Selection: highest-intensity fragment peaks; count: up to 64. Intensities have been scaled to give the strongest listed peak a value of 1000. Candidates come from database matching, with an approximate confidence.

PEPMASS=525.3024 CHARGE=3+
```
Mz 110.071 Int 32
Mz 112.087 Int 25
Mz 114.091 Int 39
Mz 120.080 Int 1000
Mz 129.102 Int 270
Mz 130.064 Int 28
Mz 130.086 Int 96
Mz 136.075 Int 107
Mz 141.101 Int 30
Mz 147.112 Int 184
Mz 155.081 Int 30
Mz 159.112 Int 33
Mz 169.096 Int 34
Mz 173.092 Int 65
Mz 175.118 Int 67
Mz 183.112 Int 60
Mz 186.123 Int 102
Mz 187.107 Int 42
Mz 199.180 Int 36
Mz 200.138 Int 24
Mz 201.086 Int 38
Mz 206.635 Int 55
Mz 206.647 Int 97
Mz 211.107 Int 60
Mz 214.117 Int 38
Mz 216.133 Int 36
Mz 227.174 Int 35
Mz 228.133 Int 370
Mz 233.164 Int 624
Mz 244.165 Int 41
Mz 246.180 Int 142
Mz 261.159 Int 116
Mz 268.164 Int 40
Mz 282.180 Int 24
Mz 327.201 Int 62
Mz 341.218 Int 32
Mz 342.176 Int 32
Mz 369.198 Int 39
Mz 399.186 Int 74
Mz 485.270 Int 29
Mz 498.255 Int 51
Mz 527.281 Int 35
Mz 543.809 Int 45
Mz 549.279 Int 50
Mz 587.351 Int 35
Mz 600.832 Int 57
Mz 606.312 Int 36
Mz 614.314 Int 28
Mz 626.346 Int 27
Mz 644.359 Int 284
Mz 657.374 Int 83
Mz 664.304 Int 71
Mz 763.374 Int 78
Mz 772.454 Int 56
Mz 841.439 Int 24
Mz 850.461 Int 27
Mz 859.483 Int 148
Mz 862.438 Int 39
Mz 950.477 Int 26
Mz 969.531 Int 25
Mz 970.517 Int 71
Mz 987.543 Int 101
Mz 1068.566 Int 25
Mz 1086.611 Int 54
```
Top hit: FILNVQSKPTAEVK (0.99)
Chemical formula: C72H120N18O21 | Calculated monoisotopic mass: 1572.8875 Da | Protein's organism: Mus musculus | Measured neutral mass: 1572.885 Da | Order taken from the database: F1-I2, P9-E12
Peaks accounted for:
120.080 → imm. F
233.164 → a_2
228.133 → internal-LN
644.359 → y_6
129.102 → y_1-H2O
147.112 → y_1
859.483 → y_8
246.180 → y_2
261.159 → b_2
186.123 → internal-NV-CO
987.543 → y_9
130.086 → y_1-NH3
657.374 → y_12²⁺
399.186 → internal-PTAE
970.517 → y_9-NH3
173.092 → internal-TA
327.201 → internal-LNV
600.832 → y_11²⁺
772.454 → y_7
1086.611 → y_10
498.255 → internal-PTAEV
543.809 → y_10²⁺
214.117 → internal-NV
201.086 → internal-AE
199.180 → internal-IL-CO
216.133 → internal-SK
227.174 → internal-IL
587.351 → b_5
341.218 → internal-ILN
342.176 → internal-NVQ
155.081 → internal-TA-H2O
485.270 → y_9-H2O²⁺
626.346 → y_6-H2O
969.531 → y_9-H2O
200.138 → internal-LN-CO

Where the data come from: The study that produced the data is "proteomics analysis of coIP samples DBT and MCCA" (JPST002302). The biological source of the sample is Mus musculus. Conditions of this sample: treatment: anti-DBT antibody pull-down. Digestion was done with trypsin. The peptide ions were fragmented by HCD; the mass spectrometer was Q Exactive.